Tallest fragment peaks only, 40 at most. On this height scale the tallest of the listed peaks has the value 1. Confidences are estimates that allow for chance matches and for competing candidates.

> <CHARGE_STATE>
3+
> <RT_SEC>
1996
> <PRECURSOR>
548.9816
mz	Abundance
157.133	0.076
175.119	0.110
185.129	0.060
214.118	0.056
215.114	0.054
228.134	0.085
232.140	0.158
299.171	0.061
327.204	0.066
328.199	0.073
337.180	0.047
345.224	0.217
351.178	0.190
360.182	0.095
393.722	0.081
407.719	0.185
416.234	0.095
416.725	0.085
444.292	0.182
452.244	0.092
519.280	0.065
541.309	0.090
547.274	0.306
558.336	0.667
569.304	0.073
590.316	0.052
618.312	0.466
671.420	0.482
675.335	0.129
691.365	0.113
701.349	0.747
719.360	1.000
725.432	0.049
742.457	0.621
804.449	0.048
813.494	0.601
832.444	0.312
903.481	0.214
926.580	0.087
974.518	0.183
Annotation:
ion	m/z
y1 +R	175.12
y2 +G	232.14
y3 +L	345.22
y4 +V	444.29
y5 +N	558.34
y6 +L	671.42
y7 +A	742.46
y8 +A	813.49
y9 +L	926.58
b2 +[TMT6plex]-EG	416.23
b3 +M	547.27
b4 +A	618.31
b5 +T	719.36
b6 +L	832.44
b7 +A	903.48
b8 +A	974.52
y2-NH3	215.11
y3-NH3	328.20
y5-NH3	541.31
y7-NH3	725.43
b5-H2O	701.35
a3	519.28
a4	590.32
a5	691.37
a6	804.45
int(LA-CO)	157.13
int(LA)	185.13
int(NV)	214.12
int(LN)	228.13
int(ALN)	299.17
int(LNV)	327.20
Candidate: [TMT6plex]-EGMATLAALNVLGR, 0.99
Formula: C68[13C]4H126N19[15N]O21S
Theoretical neutral mass: 1643.9232 Da
Share of listed intensity explained: 88%
Cleavages seen: 12 of 13
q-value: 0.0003
Neutral mass: 1643.923 Da

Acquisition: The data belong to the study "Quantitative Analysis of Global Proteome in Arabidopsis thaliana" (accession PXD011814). Origin (species): Arabidopsis thaliana. Experimental condition: material: seedling. Cleavage enzyme: trypsin. Acquired on Q Exactive with HCD.